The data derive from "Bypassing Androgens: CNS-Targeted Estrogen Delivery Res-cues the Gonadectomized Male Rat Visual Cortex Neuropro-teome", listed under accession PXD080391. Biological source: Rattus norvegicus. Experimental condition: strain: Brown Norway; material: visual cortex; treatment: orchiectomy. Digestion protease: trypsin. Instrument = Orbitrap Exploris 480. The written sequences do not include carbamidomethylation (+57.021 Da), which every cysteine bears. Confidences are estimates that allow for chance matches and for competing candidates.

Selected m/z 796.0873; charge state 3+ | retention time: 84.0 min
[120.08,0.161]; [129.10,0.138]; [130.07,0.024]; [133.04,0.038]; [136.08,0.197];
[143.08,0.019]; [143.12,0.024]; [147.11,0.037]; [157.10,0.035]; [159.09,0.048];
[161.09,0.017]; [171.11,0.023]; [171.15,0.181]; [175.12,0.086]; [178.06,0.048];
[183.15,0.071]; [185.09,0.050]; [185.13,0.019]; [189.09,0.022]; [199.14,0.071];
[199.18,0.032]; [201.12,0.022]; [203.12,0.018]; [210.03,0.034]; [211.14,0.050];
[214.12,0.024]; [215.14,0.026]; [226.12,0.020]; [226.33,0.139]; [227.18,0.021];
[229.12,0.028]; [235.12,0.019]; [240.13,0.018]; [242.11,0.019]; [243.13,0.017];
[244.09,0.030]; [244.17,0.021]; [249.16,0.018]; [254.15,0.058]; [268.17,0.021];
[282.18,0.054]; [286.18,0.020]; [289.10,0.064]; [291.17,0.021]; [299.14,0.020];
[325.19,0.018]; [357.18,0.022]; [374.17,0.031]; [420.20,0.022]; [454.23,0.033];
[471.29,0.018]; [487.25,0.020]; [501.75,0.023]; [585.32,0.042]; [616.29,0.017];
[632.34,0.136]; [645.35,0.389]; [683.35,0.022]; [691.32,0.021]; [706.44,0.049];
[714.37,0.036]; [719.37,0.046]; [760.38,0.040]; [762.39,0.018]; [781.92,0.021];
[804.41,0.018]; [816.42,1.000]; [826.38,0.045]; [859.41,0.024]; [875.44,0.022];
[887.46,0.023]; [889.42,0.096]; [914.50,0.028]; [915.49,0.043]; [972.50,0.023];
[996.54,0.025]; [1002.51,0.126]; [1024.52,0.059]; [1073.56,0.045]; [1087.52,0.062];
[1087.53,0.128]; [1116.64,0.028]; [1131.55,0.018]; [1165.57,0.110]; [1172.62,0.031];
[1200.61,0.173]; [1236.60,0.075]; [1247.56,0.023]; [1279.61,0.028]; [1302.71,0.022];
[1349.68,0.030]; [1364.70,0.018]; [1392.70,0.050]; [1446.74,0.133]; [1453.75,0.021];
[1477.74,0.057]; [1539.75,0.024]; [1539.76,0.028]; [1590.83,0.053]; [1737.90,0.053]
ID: TSNALEKDLDLLASVPSPSSVSR
Confidence in the match: very high
Mods: none; Monoisotopic mass: 2385.2387 Da; Share of listed intensity explained: 35%; Bond coverage: 15 of 22; From protein: Small ArfGAP2 (Smap2, A0A8J8XM71); Residues: 214-236; Taxon: Rattus norvegicus; Observed mass: 2385.240 Da; Order not fixed by the main ion series: T1-S2, N3-A4, K7-D8, P18-S22
Explained peaks: 161.09 a2 | 175.12 y1 | 189.09 b2 | 374.17 b4 | 487.25 b5 | 616.29 b6 | 632.34 y6 | 719.37 y7 | 816.42 y8 | 859.41 b8 | 915.49 y9 | 972.50 b9 | 1002.51 y10 | 1073.56 y11 | 1087.53 b10 | 1172.62 a11 | 1200.61 b11 | 1453.75 b14-H2O | 1737.90 b17-NH3